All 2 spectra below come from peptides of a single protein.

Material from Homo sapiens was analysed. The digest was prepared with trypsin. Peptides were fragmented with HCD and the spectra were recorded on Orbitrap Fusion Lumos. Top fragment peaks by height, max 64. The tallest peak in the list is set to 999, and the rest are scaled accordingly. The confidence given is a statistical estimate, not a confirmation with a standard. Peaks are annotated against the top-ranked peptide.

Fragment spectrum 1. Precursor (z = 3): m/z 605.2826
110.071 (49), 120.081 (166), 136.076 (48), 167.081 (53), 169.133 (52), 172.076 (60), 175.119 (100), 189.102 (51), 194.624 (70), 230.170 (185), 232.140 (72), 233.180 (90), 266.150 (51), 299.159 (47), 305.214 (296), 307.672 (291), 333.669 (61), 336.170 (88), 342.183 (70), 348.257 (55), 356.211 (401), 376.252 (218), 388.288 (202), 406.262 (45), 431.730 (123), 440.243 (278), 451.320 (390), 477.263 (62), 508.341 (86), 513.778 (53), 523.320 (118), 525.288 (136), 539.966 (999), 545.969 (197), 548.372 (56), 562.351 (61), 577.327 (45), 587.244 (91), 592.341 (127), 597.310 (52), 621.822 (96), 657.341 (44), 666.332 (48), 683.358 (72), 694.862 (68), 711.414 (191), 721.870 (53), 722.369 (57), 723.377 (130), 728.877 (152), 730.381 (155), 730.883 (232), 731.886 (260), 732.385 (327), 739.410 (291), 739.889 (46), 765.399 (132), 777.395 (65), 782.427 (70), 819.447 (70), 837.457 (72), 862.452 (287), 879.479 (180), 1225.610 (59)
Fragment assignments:
120.081 immonium F
175.119 y_1
194.624 y_3^2
232.140 y_2
299.159 y_5-NH3^2
305.214 tag ion
307.672 y_5^2
342.183 y_6-H3PO4^2
348.257 a_1
376.252 b_1
440.243 y_8-H3PO4^2
513.778 y_9-H3PO4^2
523.320 b_2
592.341 b_3-H3PO4
597.310 y_5-NH3
683.358 y_6-H3PO4
739.410 b_4-H3PO4
782.427 y_7-H3PO4
879.479 y_8-H3PO4
Best hit: [TMTpro]-AFS[Phospho]FPVS[Phospho]PERGR
Confidence in the match: 0.99
Alternative assignments: none

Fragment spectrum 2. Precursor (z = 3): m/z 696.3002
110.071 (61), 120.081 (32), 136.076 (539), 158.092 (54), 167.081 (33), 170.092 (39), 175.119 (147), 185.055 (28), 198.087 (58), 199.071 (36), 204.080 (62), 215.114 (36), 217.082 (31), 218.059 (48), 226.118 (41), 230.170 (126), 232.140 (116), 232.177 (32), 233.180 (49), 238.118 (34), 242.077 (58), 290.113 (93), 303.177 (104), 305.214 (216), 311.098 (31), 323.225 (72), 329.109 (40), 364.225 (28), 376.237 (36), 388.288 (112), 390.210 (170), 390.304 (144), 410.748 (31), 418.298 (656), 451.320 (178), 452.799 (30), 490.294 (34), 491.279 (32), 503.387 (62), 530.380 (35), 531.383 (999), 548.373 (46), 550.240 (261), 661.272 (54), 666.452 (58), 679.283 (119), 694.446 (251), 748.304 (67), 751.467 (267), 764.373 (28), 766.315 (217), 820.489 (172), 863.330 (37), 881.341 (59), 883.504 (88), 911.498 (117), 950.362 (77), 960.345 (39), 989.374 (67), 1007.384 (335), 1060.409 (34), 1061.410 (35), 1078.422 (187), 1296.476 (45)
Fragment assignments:
136.076 immonium Y
158.092 y_1-NH3
175.119 y_1
199.071 int(SE-H2O)
215.114 y_2-NH3
217.082 int(SE)
218.059 int(GC[Carbamidomethyl])
232.140 y_2
303.177 y_3
305.214 tag ion
390.210 y_4
390.304 a_1
418.298 b_1
503.387 a_2
531.383 b_2
550.240 y_5
661.272 y_6-H2O
666.452 a_3
679.283 y_6
694.446 b_3
748.304 y_7-H2O
751.467 b_4
766.315 y_7
863.330 y_8-H2O
881.341 y_8
883.504 a_5
911.498 b_5
950.362 y_9-H3PO4
1007.384 y_10-H3PO4
1078.422 y_11-H3PO4
Best hit: [TMTpro]-LLYGC[Carbamidomethyl]AGS[Phospho]DSEC[Carbamidomethyl]SAGR
Confidence in the match: 0.99
Alternative assignments: none

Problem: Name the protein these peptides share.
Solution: Dapper homolog 3 (DACT3, Q96B18).

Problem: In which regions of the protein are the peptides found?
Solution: AFSFPVSPERGR (4-15), LLYGCAGSDSECSAGR (513-528).

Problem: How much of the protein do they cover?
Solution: They account for 28 of the protein's 629 residues (4%).